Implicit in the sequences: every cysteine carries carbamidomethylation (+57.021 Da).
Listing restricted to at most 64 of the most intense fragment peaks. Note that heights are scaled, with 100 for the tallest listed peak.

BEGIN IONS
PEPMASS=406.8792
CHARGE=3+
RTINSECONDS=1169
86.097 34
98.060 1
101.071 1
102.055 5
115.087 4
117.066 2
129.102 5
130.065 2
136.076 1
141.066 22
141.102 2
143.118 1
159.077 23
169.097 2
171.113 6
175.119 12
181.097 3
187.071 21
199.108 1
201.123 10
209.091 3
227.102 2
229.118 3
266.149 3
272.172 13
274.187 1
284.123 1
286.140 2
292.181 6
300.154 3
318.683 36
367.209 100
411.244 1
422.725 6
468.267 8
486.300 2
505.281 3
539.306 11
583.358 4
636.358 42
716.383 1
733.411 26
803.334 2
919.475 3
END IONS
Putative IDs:
* ADLGEPPAGHVR 99%
Calculated mass: 1217.6153 Da; Mass error: +0.4 ppm; Intensity explained: 84%; Protein match: Anti-sigma factor (Partial match) (rshA, Q0RD57); Location: 150-161; Protein's organism: Frankia alni
Peak labels:
* 175.119 = y1
* 274.187 = y2
* 411.244 = y3
* 468.267 = y4
* 539.306 = y5
* 636.358 = y6
* 318.683 = y6²⁺
* 733.411 = y7
* 367.209 = y7²⁺
* 919.475 = y9
* 187.071 = b2
* 300.154 = b3
* 716.383 = y7-NH3
* 422.725 = y8-H2O²⁺
* 159.077 = a2
* 141.102 = int(PA-CO)
* 143.118 = int(LG-CO)
* 169.097 = int(PA)
* 171.113 = int(LG)
* 199.108 = int(EP-CO)
* 201.123 = int(DL-CO)
* 209.091 = int(EP-H2O)
* 227.102 = int(EP)
* 229.118 = int(DL)
* 266.149 = int(PPA)
* 284.123 = int(GEP)
* 286.140 = int(DLG)
* 86.097 = L/I immonium
* 102.055 = E immonium

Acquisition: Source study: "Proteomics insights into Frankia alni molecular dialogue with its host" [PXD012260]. Organism of origin: Frankia alni ACN14a. Sample details: strain: ACN14a. Proteins were digested with trypsin. Spectrometer: Q Exactive.